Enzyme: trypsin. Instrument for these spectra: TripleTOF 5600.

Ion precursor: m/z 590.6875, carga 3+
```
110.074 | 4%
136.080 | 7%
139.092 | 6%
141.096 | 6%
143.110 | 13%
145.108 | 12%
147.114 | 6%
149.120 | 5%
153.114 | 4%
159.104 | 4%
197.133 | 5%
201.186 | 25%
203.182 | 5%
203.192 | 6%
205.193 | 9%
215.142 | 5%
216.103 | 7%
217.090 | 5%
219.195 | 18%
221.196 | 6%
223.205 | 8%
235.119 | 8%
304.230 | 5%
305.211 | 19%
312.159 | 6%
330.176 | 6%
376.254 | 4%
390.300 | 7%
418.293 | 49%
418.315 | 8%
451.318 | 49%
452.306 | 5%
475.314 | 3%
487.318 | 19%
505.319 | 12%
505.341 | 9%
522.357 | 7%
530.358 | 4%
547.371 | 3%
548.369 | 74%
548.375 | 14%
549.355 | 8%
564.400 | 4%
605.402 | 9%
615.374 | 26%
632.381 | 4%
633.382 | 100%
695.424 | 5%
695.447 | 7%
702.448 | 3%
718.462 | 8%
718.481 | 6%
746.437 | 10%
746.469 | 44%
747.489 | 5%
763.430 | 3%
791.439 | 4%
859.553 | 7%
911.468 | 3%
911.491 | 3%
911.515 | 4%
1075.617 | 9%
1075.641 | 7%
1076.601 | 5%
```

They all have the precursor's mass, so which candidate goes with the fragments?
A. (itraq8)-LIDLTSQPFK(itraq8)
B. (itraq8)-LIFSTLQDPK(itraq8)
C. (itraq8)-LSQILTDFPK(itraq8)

(itraq8)-LSQILTDFPK(itraq8) (C). Matched b and y ion counts: 4 for A, 3 for B and 10 for C.

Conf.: confident, 99%
Fragment annotation:
mz,ion
305.211,cleaved tag
390.300,a1
418.293,b1
451.318,y1
487.318,b2-H2O
505.319,b2
530.358,y2-H2O
548.369,y2
605.402,a3
615.374,b3-H2O
633.382,b3
695.447,y3
746.469,b4
859.553,b5
911.515,y5
1075.641,b7